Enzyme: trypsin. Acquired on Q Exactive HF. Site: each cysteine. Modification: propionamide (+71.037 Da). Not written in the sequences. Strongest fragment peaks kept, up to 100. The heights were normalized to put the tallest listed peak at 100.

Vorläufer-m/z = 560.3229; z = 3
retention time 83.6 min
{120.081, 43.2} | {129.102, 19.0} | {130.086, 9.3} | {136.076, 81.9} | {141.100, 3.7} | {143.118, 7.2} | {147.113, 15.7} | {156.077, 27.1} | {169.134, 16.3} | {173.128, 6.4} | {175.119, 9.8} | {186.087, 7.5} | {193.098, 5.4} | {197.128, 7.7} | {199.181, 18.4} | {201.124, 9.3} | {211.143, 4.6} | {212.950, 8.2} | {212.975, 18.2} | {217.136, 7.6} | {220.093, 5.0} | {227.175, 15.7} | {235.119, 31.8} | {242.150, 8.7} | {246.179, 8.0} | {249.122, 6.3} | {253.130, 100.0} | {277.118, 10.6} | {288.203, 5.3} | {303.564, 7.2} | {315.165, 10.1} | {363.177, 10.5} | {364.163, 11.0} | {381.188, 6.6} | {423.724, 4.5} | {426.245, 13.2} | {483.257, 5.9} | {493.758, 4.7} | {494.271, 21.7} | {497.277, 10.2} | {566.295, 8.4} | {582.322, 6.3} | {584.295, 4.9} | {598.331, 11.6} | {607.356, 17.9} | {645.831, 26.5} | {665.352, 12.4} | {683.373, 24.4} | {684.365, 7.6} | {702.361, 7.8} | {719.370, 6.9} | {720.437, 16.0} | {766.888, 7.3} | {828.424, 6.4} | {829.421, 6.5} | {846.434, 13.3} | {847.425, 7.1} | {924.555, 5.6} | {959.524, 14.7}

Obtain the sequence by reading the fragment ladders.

The precursor at m/z 560.3229, charge 3+, has a neutral mass of 1677.947 Da.

y series from the C-terminal end, starting value H2O + H+ (19.018):
y1 156.077: +137.059 = H
y2 253.130: +97.053 = P
y3 381.188: +128.058 = Q
y4 494.271: +113.083 = L/I
y5 607.356: +113.085 = L/I
y6 720.437: +113.081 = L/I
Delta (MH+ - last y): 958.52 = a gap, left open

b fragments, read from the N-terminus, starting with one proton (1.007):
b2 197.128: +196.121 = a gap consistent with P + V
b(n) 582.322: +385.194 = a gap, left open
b(n) 683.373: +101.051 = T
b(n) 846.434: +163.061 = Y
b(n) 959.524: +113.090 = L/I

From these steps alone: [gap 196.121][gap 385.194]TYLLLLQPH. Leu and Ile weigh the same, so both are written L.

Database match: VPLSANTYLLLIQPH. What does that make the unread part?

196.121 Da is VP, whose residues add up to 196.121.
385.194 Da is LSAN, whose residues add up to 385.196.
The whole peptide comes to 1677.945 Da, against 1677.947 measured.

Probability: 0.99
What each peak is:
156.077  y1
253.130  y2
381.188  y3
494.271  y4
607.356  y5
720.437  y6
197.128  b2
582.322  b6
683.373  b7
846.434  b8
959.524  b9
235.119  y2-H2O
363.177  y3-H2O
364.163  y3-NH3
665.352  b7-H2O
828.424  b8-H2O
829.421  b8-NH3
169.134  a2
173.128  int. LS-CO
186.087  int. AN
199.181  int. LL-CO
201.124  int. LS
211.143  int. PL
227.175  int. LL
242.150  int. IQ
483.257  int. PLSAN
136.076  imm Y